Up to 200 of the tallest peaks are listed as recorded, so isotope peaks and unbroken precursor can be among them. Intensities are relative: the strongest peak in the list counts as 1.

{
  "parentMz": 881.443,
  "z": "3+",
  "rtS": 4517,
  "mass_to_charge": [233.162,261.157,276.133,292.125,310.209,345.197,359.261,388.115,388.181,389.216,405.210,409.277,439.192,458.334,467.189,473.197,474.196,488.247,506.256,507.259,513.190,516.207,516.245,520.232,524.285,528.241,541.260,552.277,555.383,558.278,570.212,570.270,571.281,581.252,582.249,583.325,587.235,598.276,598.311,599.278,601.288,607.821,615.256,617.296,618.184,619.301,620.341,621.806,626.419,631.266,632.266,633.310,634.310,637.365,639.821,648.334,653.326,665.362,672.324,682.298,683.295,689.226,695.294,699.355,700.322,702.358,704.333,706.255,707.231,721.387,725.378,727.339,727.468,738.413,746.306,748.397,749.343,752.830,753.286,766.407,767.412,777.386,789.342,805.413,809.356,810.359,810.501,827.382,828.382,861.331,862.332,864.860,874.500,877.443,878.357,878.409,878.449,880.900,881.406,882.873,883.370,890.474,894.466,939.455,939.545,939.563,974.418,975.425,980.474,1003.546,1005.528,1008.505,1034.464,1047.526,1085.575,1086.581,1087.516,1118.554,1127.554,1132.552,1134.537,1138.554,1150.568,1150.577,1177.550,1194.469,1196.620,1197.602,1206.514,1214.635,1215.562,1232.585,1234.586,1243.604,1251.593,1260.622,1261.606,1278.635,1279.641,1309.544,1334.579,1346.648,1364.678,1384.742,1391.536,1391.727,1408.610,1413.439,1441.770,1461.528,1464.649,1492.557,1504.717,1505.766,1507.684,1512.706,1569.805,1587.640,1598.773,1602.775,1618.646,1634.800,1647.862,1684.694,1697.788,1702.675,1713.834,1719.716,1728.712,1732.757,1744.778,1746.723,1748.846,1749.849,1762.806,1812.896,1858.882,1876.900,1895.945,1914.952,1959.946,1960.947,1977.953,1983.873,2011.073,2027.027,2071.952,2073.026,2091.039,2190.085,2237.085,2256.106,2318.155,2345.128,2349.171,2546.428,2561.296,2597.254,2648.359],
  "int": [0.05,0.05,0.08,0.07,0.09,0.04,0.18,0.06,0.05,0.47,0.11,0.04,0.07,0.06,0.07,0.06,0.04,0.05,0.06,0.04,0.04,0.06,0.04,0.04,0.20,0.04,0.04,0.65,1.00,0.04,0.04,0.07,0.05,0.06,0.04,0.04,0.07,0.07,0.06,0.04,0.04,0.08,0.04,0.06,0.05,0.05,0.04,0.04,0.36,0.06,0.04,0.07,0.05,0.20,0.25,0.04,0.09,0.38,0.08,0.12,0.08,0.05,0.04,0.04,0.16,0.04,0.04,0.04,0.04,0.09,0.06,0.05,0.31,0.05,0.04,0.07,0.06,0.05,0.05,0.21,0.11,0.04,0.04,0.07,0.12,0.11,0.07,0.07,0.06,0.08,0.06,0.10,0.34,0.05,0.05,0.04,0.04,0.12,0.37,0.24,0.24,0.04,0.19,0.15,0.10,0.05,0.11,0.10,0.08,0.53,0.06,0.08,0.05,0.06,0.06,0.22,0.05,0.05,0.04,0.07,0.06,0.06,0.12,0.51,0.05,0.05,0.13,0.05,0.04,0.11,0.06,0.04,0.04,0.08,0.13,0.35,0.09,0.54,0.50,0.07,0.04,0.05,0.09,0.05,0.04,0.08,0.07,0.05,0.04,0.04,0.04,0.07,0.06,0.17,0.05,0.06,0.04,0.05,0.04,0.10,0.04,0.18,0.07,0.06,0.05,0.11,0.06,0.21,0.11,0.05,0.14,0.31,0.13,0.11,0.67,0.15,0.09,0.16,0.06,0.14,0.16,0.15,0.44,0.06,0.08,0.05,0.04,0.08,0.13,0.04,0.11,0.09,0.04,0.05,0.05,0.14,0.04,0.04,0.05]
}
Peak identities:
a2 233.162
b2 261.157
internal FQ 276.133
internal QY 292.125
internal PVL 310.209
y3 359.261
b3 389.216
internal QYI 405.210
internal PVLV 409.277
internal FQY 439.192
y4 458.334
internal QYIT 506.256
internal QYIT M+1 507.259
a4 524.285
b4 552.277
y5 555.383
y11-CH4SO^2+ 607.821
y6 626.419
a5 637.365
y11^2+ 639.821
b5-NH3 648.334
b5 665.362
y7 727.468
a6 738.413
b6-H2O 748.397
b6 766.407
b6 M+1 767.412
b7-H2O 805.413
y8-CH4SO 810.501
y8 874.500
b8-NH3 877.443
b8-NH3 M+1 878.449
b8 894.466
y9-CH4SO 939.545
y19-H2O^2+ 980.474
y9 1003.546
b9 1008.505
y10-CH4SO 1086.581
y21-H2O^2+ 1118.554
y21^2+ 1127.554
y10 1150.577
b11-NH3 1177.550
y11-CH4SO 1214.635
b12 1251.593
y11-H2O 1260.622
y11-NH3 1261.606
y11 1278.635
y11 M+1 1279.641
b13 1364.678
y13-CH4SO 1384.742
y12 1391.727
y14-CH4SO 1441.770
y14 1505.766
y15 1634.800
y16 1748.846
y16 M+1 1749.849
y18-CH4SO 1812.896
y18-H2O 1858.882
y18 1876.900
y19-H2O 1959.946
y19-H2O M+1 1960.947
y19 1977.953
y20-CH4SO 2027.027
y20-H2O 2073.026
y20 2091.039
y21-CH4SO 2190.085
y21-NH3 2237.085
y22-CH4SO 2318.155
Proposed sequence: LFQYITGANEGGIQM[Oxidation]EM[Oxidation]TAPVLVK
Match probability: 99%
Mods: oxidation on M15 and oxidation on M17 | Chemical formula: C117H188N28O37S2 | Calculated mass: 2641.3132 Da | Intensity explained: 55% | Bonds covered: 18 of 23 | Neutral mass: 2641.307 Da

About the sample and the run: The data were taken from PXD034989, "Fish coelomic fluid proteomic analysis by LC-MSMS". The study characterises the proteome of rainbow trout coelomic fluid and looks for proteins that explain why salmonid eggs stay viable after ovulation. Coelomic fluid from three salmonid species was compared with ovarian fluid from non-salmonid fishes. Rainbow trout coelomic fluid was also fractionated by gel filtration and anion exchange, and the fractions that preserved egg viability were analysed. Proteolysis: trypsin. Instrument: timsTOF Pro.